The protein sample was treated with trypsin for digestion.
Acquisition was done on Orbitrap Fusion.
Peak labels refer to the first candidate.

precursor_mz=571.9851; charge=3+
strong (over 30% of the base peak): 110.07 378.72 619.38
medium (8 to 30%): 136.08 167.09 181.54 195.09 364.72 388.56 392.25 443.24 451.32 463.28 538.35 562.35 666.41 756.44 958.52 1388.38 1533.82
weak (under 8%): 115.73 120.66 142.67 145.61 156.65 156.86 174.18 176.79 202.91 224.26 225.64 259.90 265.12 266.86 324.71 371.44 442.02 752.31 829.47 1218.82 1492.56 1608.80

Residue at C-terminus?
Lysine (K)

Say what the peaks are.
451.32 → y1+ +K(+304.21)
538.35 → y2+ +S
666.41 → y3+ +Q
829.47 → y4+ +Y
958.52 → y5+ +E
392.25 → b1+ +(+304.21)-S
463.28 → b2+ +A
562.35 → b3+ +V
619.38 → b4+ +G
756.44 → b5+ +H
378.72 → b5++
443.24 → b6++ +E
324.71 → y3-H2O++
167.09 → int(GH-CO)
195.09 → int(GH)
110.07 → imm. H
136.08 → imm. Y

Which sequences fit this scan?
(+304.21)-SAVGHEYQSK(+304.21)
Match confidence: 0.99

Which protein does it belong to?
Src substrate cortactin (Cttn, Q60598), residues 98 to 107.